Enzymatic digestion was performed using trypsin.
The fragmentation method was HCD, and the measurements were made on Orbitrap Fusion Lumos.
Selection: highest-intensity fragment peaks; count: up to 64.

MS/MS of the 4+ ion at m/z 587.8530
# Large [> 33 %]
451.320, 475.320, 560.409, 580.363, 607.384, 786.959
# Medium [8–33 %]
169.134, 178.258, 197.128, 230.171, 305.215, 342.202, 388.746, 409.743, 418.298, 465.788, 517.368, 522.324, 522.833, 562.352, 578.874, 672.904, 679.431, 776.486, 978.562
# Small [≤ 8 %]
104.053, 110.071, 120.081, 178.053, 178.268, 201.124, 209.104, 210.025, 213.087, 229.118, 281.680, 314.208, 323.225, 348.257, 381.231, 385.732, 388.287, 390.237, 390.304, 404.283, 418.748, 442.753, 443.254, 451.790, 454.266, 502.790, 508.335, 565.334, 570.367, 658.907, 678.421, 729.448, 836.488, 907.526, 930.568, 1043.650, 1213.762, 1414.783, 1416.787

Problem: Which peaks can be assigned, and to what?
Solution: 451.320 (y1 +K[TMTpro]), 580.363 (y2 +E), 679.431 (y3 +V), 776.486 (y4 +P), 388.746 (y4^2+), 930.568 (b6), 465.788 (b6^2+), 1043.650 (b7 +L), 578.874 (b8^2+ +L), 1213.762 (b9 +G), 607.384 (b9^2+), 672.904 (b10^2+ +M), 729.448 (b11^2+ +L), 786.959 (b12^2+ +D), 562.352 (y2-H2O), 281.680 (y2-H2O^2+), 907.526 (y14-NH3^2+), 169.134 (int(PV-CO)), 197.128 (int(PV)), 201.124 (int(DL-CO)), 213.087 (int(DP)), 229.118 (int(DL)), 104.053 (M immonium), 305.215 (cleaved tag)

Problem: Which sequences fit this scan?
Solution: [TMTpro]-GRDLAILLGMLDPVEK[TMTpro] [0.99]